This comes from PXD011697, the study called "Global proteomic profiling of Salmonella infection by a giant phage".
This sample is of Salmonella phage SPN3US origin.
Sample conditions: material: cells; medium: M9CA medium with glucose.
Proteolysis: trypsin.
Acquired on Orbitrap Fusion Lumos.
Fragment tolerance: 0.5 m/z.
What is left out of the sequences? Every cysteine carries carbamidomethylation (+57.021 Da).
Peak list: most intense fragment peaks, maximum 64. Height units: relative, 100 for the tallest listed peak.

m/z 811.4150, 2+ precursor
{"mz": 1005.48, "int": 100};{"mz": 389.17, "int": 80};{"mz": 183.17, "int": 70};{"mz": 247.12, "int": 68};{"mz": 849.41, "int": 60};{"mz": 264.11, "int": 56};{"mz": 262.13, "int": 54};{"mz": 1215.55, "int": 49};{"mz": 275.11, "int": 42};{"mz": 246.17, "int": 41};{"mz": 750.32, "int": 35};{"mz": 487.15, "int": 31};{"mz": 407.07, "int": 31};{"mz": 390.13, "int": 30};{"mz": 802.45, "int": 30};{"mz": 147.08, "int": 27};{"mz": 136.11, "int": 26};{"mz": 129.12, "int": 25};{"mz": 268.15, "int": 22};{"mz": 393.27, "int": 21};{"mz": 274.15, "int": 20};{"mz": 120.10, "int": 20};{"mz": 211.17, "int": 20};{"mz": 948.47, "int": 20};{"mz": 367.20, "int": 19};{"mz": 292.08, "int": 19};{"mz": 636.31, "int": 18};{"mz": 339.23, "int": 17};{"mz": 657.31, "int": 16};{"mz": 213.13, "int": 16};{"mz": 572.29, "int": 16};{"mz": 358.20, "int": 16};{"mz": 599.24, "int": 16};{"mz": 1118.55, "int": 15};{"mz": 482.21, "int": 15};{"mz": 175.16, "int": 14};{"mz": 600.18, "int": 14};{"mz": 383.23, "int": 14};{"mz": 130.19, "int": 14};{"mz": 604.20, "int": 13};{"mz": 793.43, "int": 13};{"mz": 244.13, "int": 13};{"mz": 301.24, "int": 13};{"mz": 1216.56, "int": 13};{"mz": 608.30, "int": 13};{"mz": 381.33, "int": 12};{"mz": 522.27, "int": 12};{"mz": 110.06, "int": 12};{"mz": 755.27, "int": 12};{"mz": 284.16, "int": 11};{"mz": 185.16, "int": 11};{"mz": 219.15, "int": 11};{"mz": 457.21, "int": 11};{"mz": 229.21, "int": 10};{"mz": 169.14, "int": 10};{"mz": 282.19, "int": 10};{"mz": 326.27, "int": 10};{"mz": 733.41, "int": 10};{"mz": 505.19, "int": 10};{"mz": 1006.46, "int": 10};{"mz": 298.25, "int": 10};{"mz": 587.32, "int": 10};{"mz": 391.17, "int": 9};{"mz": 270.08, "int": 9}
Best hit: QYDPIGVVNNEFVK, 0.99
Mods: none
Share of listed intensity explained: 58%
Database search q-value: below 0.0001
Protein: ribonuclease H (SPN3US_0207, G5DEV0)
Position in protein: 314-327
Species: Salmonella phage
Precursor neutral mass: 1620.815 Da
Peak labels: 120.10 = imm F; 129.12 = y1-H2O; 136.11 = imm Y; 147.08 = y1; 246.17 = y2; 264.11 = a2; 274.15 = b2-H2O; 275.11 = b2-NH3; 292.08 = b2; 389.17 = b3-H2O; 393.27 = y3; 407.07 = b3; 487.15 = b4-NH3; 505.19 = y4-NH3; 522.27 = y4; 599.24 = b5-H2O; 608.30 = y11 2+; 636.31 = y5; 657.31 = b6-NH3; 750.32 = y6; 755.27 = b7-H2O; 802.45 = precursor-H2O 2+; 849.41 = y7; 948.47 = y8; 1005.48 = y9; 1006.46 = y9 isotope; 1118.55 = y10; 1215.55 = y11; 1216.56 = y11 isotope